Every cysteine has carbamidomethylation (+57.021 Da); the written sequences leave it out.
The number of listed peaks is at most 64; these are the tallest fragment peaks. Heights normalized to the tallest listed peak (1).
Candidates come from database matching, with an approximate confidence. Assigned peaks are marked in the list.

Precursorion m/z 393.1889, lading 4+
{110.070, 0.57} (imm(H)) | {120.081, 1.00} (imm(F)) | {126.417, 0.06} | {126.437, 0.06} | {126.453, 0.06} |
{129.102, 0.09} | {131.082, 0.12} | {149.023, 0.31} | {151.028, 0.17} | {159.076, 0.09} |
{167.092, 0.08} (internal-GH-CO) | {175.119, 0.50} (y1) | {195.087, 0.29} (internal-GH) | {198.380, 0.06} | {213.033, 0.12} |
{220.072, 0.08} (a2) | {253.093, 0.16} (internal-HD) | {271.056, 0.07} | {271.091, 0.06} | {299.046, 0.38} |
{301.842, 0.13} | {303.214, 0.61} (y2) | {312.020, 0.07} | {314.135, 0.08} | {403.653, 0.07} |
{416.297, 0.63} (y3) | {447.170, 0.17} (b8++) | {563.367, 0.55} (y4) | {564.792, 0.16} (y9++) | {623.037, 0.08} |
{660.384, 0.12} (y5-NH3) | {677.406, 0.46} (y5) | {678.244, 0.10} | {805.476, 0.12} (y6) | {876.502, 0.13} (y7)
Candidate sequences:
* SCGHHDAQNFIKR | 99%
Mods: only the fixed ones
Molecular formula: C65H100N24O20S
Monoisotopic mass: 1568.7266 Da
Error: -0.1 ppm
Protein: Protein CSN12 homolog (SMACR_04643, A0A8S8ZI29)
Position in protein: 39-51
Protein's organism: Sordaria macrospora
Residues whose order the peaks leave open: S1-H4, H5-D6

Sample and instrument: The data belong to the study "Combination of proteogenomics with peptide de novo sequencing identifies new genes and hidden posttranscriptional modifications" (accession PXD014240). The material is from Sordaria macrospora. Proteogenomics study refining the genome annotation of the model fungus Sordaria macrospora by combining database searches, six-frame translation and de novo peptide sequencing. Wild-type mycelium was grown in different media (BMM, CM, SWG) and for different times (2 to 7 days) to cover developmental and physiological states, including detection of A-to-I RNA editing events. The sample: strain: R19027 (wild type); genotype: wild type; genome: PRJNA391581; material: mycelium; time: 7 days; medium: BMM liquid medium; method: trypsin digestion, pH 8. Proteins were proteolysed with trypsin.